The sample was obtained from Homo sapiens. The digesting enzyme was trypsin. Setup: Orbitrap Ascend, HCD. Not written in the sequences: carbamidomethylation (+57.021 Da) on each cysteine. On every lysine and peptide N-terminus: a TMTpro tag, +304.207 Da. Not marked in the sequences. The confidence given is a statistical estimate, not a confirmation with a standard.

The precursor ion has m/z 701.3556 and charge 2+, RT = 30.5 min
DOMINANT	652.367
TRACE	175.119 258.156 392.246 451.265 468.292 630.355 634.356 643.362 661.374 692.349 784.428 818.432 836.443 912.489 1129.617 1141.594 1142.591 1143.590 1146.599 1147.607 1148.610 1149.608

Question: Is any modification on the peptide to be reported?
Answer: Yes, phosphorylation on T9.

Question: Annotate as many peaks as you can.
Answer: 175.119: y1 +R | 392.246: b1 +S | 836.443: b6 | 258.156: y2-H3PO4 | 468.292: y4-H3PO4 | 784.428: y8-H3PO4 | 912.489: y9-H3PO4 | 630.355: b4-H2O | 818.432: b6-H2O | 1129.617: b9-H3PO4 | 652.367: prec-H3PO4^2+ | 692.349: prec-H2O^2+

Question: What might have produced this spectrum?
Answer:
1) SQAGSTPLT[+79.9663]R [98%]

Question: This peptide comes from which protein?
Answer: Signal-induced proliferation-associated 1-like protein 1 (SIPA1L1, O43166), residues 1400 to 1409.

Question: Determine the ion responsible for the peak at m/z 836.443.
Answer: At m/z 836.443: b6, corresponding to the first 6 residues (SQAGST), charge 1+.

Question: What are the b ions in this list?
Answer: b1 and b6.